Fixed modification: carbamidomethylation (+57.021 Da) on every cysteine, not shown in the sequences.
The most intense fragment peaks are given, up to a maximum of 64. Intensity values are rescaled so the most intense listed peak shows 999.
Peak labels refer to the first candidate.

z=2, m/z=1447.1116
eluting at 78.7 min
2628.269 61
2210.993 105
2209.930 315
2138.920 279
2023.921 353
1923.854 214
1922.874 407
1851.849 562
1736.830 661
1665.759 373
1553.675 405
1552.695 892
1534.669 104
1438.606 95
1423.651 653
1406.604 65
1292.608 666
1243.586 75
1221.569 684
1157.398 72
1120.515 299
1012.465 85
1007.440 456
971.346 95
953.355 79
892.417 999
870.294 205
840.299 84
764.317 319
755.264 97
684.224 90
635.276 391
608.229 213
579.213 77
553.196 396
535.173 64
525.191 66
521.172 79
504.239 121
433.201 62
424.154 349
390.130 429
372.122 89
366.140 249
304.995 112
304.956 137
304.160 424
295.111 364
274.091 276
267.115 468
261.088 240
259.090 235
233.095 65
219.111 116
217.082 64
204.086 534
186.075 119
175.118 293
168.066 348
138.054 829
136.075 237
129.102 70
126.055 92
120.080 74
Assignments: 136.075 immonium Y, 175.118 y(1), 217.082 int. DT, 233.095 int. ME-CO, 259.090 int. EE, 261.088 int. ME, 267.115 a(2), 295.111 b(2), 304.160 y(2), 372.122 int. MEE-H2O, 390.130 int. MEE, 424.154 b(3), 433.201 y(3), 504.239 y(4), 521.172 int. MEEM, 535.173 b(4)-H2O, 553.196 b(4), 635.276 y(5), 684.224 b(5), 755.264 b(6), 764.317 y(6), 870.294 b(7), 892.417 y(7), 971.346 b(8), 1007.440 y(8), 1012.465 y(18)++, 1120.515 y(9), 1157.398 b(10), 1221.569 y(10), 1292.608 y(11), 1406.604 y(12)-NH3, 1423.651 y(12), 1438.606 precursor-NH3++, 1534.669 y(13)-H2O, 1552.695 y(13), 1665.759 y(14), 1736.830 y(15), 1851.849 y(16), 1922.874 y(17), 2023.921 y(18), 2138.920 y(19)
Likeliest peptide: YMEEMADTADAIEMATLDKEMAEER, very high
Calculated monoisotopic mass: 2892.2173 Da
Bonds covered: 23 of 24
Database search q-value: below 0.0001
Organism: Mus musculus
Observed mass: 2892.209 Da

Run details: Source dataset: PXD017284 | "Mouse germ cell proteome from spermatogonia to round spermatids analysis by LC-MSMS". The sample was taken from Mus musculus. Sample conditions: material: male germ cells; fraction: fraction 1. Enzymatic digestion was performed using trypsin. Spectra from Q Exactive HF, fragmentation method HCD.